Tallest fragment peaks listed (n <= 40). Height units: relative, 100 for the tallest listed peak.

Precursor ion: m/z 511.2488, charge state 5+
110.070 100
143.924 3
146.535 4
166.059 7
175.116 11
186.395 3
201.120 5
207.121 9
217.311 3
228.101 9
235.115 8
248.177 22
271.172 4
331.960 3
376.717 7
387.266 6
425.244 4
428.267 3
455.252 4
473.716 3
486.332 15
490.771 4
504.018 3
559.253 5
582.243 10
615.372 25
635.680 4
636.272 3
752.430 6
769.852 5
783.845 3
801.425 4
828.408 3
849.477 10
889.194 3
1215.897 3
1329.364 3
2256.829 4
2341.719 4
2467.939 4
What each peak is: 110.070 imm H; 175.116 y1+; 201.120 internal-SI; 207.121 internal-HP-CO; 235.115 internal-HP; 271.172 y2-NH3+; 376.717 y6++; 387.266 y3+; 425.244 y7++; 486.332 y4+; 615.372 y5+; 752.430 y6+; 783.845 b11++; 849.477 y7+
Leading candidate: [TMT6plex]-HTDLDHEC[Carbamidomethyl]ESIHPHEVVLR
Match confidence: good
Modified residues: a TMT 6/10/11-plex tag on the N-terminus and carbamidomethylation on C8; Formula: C106[13C]4H171N32[15N]O35S; Theoretical neutral mass: 2551.2441 Da; Precursor error: -14.3 ppm; Intensity explained: 62%; Backbone bonds with an ion: 7 of 18; Protein match: Neuroligin-1 (Nlgn1, Q99K10); Position in protein: 757-775; Species: Mus musculus; Precursor neutral mass: 2551.208 Da

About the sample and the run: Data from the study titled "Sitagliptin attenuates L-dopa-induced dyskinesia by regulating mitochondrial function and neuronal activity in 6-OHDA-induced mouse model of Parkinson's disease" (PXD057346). The sample comes from Mus musculus. The sample: run type: fraction series; material: striatum; mixed conditions: vehicle + L-dopa and sitagliptin + L-dopa; fraction: fraction 07. Proteins were digested with trypsin. Spectra were recorded on Orbitrap Exploris 240 using HCD fragmentation.